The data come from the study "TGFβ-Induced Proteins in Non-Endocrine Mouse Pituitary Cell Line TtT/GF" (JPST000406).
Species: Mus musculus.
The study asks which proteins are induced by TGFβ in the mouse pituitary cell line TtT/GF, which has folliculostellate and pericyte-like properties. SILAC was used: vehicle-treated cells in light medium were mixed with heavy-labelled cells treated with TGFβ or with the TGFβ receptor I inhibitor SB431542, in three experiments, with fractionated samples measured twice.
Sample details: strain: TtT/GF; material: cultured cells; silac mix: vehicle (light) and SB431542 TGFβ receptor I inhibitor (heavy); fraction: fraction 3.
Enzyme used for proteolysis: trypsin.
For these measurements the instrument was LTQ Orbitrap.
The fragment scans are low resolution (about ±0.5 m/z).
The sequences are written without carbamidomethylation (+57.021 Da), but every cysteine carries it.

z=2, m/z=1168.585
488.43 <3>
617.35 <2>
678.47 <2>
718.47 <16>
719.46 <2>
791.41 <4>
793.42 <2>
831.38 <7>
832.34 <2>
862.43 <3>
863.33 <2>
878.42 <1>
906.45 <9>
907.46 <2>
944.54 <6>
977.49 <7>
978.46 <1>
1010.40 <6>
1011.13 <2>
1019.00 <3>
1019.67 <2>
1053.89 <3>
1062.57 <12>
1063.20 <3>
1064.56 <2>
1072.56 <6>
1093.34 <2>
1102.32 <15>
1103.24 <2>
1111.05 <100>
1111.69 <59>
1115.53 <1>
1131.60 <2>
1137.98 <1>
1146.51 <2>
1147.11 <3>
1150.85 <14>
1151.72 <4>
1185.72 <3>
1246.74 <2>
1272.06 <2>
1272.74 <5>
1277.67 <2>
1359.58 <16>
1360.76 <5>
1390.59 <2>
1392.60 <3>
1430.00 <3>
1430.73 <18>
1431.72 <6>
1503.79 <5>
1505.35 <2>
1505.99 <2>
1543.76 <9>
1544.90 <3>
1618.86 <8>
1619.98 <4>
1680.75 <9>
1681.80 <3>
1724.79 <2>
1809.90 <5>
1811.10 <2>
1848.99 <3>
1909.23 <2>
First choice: DPSQVEHLASSLQLITECFR[+6.0201] (0.99)
Chemical formula: C94[13C]6H160N28O34S; Calculated mass: 2335.1574 Da; Stretches of unproven order: Q4-V5, C18-R20
Peak identities: 1111.05 (y19(2+)), 1430.73 (y12), 1359.58 (y11), 718.47 (y5), 1102.32 (y19-18(2+)), 1062.57 (y18(2+)), 1680.75 (y14), 1543.76 (y13), 906.45 (b8), 1618.86 (b15), 977.49 (b9), 831.38 (y6), 944.54 (y7), 1431.72 (y12 M+1), 1072.56 (y8), 1809.90 (y15), 1272.74 (y10), 1360.76 (y11 M+1), 1619.98 (b15 M+1), 1185.72 (y9), 1019.00 (y17(2+)), 1392.60 (b13), 1544.90 (y13 M+1), 488.43 (y3), 1848.99 (b17), 1681.80 (y14 M+1), 617.35 (y4), 793.42 (b7), 907.46 (b8 M+1), 832.34 (y6 M+1), 1064.56 (b10), 719.46 (y5 M+1), 978.46 (b9 M+1)